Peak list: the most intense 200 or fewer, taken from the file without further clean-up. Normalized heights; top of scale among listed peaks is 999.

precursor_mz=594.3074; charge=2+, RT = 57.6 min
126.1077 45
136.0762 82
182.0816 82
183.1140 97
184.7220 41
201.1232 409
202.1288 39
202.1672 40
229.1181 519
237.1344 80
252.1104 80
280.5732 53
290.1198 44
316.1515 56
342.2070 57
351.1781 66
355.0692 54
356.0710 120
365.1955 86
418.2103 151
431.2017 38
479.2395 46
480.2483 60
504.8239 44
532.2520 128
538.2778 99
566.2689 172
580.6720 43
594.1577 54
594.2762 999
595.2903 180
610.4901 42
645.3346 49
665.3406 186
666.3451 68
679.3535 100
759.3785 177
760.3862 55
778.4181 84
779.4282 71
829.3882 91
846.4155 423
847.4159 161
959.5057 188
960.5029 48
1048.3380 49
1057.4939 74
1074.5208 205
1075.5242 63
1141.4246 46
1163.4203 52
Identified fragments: 182.0816 (y(1) +Y), 418.2103 (y(3) +HV), 532.2520 (y(4) +N), 645.3346 (y(5) +L), 759.3785 (y(6) +N), 846.4155 (y(7) +S), 959.5057 (y(8) +I), 480.2483 (y(8)++), 1074.5208 (y(9) +D), 229.1181 (b(2) +LD), 342.2070 (b(3) +I), 829.3882 (y(7)-NH3), 1057.4939 (y(9)-NH3), 201.1232 (a(2)), 237.1344 (internal-HV), 252.1104 (internal-NH), 316.1515 (internal-DIS), 351.1781 (internal-NHV), 365.1955 (internal-LNH), 479.2395 (internal-NLNH), 136.0762 (imm Y), 202.1288 (a(2) isotope), 760.3862 (y(6) isotope), 847.4159 (y(7) isotope), 960.5029 (y(8) isotope), 1075.5242 (y(9) isotope)
Leading candidate: LDISNLNHVY
Conf.: high, 99%
Other contenders: nothing close
Molecular formula: C53H82N14O17
Precursor error: +1.7 ppm
Cleavages seen: 8 of 9
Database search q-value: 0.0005
Source protein: DNA, SC010 (AO090010000181, Q2TXE2)
Observed mass: 1186.600 Da
Order taken from the database: H8-V9

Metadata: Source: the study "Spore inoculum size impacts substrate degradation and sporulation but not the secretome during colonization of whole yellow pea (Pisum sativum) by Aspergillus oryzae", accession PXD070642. Organisms in this study: Lathyrus oleraceus and Aspergillus oryzae RIB40. Recorded for this sample: material: aqueous extract of colonized pea; time: 7 days; medium: whole yellow pea (solid-state fermentation). Enzyme used for proteolysis: trypsin. Tandem mass spectra were obtained on Orbitrap Exploris 480.